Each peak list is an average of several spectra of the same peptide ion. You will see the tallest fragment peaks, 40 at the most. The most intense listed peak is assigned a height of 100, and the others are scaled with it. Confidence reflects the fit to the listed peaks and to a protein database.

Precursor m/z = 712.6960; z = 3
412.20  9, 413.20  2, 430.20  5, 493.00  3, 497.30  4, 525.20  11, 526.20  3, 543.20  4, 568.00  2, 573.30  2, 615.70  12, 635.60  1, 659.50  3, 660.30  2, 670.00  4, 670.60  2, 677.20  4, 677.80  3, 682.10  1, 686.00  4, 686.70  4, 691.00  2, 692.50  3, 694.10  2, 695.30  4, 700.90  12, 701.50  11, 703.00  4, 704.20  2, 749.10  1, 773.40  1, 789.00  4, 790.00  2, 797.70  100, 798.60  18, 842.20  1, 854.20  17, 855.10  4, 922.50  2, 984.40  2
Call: EYHLPINREPNSLHGGFR, 99%
Chemical formula: C95H142N30O27
Matched intensity: 62%
Bond coverage: 6 of 17
Protein's organism: Rattus norvegicus
Residues the ladder does not order: E1-Y2, P5-I6, N7-E9, P10-L13, H14-R18
Peak assignments: 573.30 -> y5; 493.00 -> y9^2; 692.50 -> y12^2; 797.70 -> y14^2; 854.20 -> y15^2; 615.70 -> y16^3; 430.20 -> b3; 543.20 -> b4; 412.20 -> b3-18; 525.20 -> b4-18; 413.20 -> b3-18+i; 526.20 -> b4-18+i

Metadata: The sample was obtained from Rattus norvegicus. Fragmentation was done with CID. Expect fragment mass errors of up to 0.5 m/z.